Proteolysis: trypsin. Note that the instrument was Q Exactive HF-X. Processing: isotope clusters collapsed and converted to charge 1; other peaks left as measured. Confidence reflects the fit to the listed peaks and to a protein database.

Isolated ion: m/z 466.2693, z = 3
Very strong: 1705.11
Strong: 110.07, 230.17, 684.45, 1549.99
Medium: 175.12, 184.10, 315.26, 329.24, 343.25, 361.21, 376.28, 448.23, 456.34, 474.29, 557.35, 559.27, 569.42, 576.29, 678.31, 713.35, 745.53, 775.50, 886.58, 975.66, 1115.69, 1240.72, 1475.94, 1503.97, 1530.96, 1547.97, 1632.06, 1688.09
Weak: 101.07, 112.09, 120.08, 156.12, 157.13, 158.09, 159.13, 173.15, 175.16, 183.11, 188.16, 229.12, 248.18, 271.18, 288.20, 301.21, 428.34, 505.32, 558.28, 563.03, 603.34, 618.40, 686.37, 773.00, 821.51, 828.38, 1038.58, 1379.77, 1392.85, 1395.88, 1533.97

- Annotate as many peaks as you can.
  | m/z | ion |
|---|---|
| 101.07 | Q immonium |
| 110.07 | H immonium |
| 112.09 | R-17 immonium |
| 158.09 | y1-17 |
| 175.12 | y1 |
| 230.17 | intact tag |
| 271.18 | y2-17 |
| 288.20 | y2 |
| 315.26 | a1 |
| 343.25 | b1 |
| 428.34 | a2 |
| 448.23 | y3 |
| 456.34 | b2 |
| 558.28 | y4-18 |
| 559.27 | y4-17 |
| 569.42 | b3 |
| 576.29 | y4 |
| 603.34 | b8-17(2+) |
| 684.45 | b4 |
| 713.35 | y5 |
| 821.51 | b5 |
| 828.38 | y6 |

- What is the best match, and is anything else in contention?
  [TMT6plex]-LLLDHQC[Carbamidomethyl]LR, confident

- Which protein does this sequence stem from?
  Homocysteine-responsive endoplasmic reticulum-resident ubiquitin-like domain member 1 protein (HERPUD1, Q15011), residues 62 to 70.

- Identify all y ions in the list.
  y1, y2, y3, y4, y5 and y6.